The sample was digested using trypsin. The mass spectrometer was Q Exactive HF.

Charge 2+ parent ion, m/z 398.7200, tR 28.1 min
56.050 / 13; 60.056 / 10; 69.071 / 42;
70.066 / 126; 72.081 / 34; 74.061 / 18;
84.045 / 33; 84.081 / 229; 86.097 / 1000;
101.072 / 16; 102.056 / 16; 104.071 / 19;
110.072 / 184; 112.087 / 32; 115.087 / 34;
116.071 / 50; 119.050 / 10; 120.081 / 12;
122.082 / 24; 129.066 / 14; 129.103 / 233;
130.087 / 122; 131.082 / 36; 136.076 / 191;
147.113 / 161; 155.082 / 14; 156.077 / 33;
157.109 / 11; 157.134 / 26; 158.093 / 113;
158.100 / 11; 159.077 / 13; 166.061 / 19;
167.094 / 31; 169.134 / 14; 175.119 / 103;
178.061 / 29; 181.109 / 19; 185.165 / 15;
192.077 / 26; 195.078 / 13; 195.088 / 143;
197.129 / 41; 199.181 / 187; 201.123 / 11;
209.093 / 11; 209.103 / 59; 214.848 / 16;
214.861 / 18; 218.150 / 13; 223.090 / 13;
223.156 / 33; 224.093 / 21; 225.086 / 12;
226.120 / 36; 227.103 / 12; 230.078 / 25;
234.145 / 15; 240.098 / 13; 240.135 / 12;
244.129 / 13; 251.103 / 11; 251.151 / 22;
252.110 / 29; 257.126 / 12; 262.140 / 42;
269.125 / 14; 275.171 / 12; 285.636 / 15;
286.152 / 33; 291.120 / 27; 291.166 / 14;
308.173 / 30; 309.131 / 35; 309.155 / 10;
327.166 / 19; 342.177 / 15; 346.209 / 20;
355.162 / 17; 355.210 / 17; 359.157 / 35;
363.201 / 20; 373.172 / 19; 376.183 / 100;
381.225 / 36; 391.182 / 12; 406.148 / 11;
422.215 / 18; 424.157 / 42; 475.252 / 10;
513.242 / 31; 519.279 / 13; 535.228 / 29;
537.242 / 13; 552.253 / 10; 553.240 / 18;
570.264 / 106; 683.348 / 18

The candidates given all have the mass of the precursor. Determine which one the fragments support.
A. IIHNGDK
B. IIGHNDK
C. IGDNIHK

(B)
b and y ions matched: 6 for A, 9 for B and 3 for C.

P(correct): 99%
Marked peaks:
- Imm-K-NH3, 84.081
- Imm-L/I, 86.097
- Imm-H, 110.072
- y1-H2O, 129.103
- y1-NH3, 130.087
- y1, 147.113
- int GH-CO, 167.094
- int GH, 195.088
- a2, 199.181
- int ND, 230.078
- y2-H2O, 244.129
- int HN, 252.110
- y4++, 257.126
- y2, 262.140
- y5++, 285.636
- int IGH, 308.173
- int GHN, 309.131
- y6++, 342.177
- y3-NH3, 359.157
- y3, 376.183
- int IGHN, 422.215
- int GHND, 424.157
- y4, 513.242
- y5-H2O, 552.253
- y5-NH3, 553.240
- y5, 570.264
- y6, 683.348